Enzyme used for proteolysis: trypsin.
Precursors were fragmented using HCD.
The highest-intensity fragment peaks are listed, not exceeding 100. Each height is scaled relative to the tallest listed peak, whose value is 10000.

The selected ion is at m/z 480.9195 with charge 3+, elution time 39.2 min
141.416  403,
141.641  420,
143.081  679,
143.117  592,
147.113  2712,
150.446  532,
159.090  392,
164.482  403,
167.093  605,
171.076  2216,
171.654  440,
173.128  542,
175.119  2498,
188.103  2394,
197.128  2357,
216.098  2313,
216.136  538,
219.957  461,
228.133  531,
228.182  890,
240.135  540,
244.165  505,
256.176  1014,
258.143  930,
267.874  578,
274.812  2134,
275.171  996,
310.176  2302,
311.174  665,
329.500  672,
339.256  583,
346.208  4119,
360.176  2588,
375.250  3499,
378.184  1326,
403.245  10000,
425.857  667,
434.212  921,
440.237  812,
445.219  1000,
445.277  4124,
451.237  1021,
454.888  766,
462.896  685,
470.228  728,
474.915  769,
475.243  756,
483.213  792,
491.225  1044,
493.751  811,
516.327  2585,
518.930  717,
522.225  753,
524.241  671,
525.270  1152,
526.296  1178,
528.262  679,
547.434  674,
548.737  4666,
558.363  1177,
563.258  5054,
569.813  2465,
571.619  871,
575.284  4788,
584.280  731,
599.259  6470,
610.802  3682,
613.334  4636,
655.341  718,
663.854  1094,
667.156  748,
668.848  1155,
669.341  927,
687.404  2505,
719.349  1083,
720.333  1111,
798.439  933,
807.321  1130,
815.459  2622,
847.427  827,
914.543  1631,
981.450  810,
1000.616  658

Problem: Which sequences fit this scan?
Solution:
* NTSSHVQELVAQK [99%]

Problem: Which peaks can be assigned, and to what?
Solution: 147.113 = y(1) | 275.171 = y(2) | 346.208 = y(3) | 445.277 = y(4) | 558.363 = y(5) | 687.404 = y(6) | 815.459 = y(7) | 914.543 = y(8) | 526.296 = y(9)++ | 569.813 = y(10)++ | 613.334 = y(11)++ | 663.854 = y(12)++ | 216.098 = b(2) | 258.143 = y(2)-NH3 | 798.439 = y(7)-NH3 | 655.341 = y(12)-NH3++ | 575.284 = b(11)-NH3++ | 188.103 = a(2) | 474.915 = prec-H2O+++ | 475.243 = prec-NH3+++

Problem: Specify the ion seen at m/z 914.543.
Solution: The ion at m/z 914.543 is y(8), corresponding to the last 8 residues (VQELVAQK), charge 1+.

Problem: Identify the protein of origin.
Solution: E3 ubiquitin-protein ligase RFWD3 (RFWD3, Q6PCD5), residues 571 to 583.